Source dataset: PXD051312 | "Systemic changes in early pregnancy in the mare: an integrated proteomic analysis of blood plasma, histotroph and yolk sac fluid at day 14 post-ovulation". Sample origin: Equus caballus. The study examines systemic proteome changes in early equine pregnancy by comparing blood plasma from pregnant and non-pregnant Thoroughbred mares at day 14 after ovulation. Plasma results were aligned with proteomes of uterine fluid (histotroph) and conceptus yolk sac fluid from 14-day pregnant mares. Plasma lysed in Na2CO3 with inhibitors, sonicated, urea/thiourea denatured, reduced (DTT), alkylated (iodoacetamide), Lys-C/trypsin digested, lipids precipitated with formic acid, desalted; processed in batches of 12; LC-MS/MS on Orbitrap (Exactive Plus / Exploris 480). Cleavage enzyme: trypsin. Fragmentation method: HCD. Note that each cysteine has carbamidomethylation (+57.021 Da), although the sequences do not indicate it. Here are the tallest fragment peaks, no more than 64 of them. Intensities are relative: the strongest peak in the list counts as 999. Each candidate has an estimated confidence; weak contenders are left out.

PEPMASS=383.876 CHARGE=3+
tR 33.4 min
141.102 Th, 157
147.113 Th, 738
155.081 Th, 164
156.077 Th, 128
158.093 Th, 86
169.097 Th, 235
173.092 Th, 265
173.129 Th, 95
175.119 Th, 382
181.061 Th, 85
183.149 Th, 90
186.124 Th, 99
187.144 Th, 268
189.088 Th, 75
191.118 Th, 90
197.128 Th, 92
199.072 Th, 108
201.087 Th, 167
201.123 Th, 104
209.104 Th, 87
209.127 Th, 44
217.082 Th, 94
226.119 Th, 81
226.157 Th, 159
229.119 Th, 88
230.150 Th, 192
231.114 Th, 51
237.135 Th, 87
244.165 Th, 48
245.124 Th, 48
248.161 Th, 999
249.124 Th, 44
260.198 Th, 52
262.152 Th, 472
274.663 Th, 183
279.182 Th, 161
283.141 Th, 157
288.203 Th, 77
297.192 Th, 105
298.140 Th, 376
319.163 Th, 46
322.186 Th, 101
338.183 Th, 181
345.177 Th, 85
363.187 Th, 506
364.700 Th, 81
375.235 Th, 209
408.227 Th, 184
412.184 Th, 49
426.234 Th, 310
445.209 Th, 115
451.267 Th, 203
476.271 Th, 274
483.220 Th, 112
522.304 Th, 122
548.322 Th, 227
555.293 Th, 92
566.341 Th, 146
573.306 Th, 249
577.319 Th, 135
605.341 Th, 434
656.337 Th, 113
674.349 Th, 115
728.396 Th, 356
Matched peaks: y1 +K 147.11, y2 +T 248.16, y3 +D 363.19, y4 +I 476.27, y5 +T 577.32, b2 +KP 226.16, b3 +A 297.19, b4 +E 426.23, b5 +F 573.31, b6 +T 674.35, y2-H2O 230.15, y3-H2O 345.18, y3-H2O++ 173.09, b2-NH3 209.13, b3-H2O 279.18, b4-H2O 408.23, b5-H2O 555.29, b6-H2O 656.34, int(PA-CO) 141.10, int(PA) 169.10, int(DT-CO) 189.09, int(DT-H2O) 199.07, int(AE) 201.09, int(ID-CO) 201.12, int(DT) 217.08, int(ID) 229.12, int(FT-H2O) 231.11, int(FT) 249.12, int(PAE) 298.14, int(PAEF) 445.21
What it could be:
  KPAEFTIDTK 99%
Elemental formula: C52H84N12O17
Calculated monoisotopic mass: 1148.6077 Da
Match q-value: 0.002
Protein: Filamin B (FLNB, A0A5F5PVA4)
Protein positions: 1057-1066
Species: Equus caballus
Observed mass: 1148.606 Da
Peptide ends: one end was not made by the enzyme
Residues the ladder does not order: K1-P2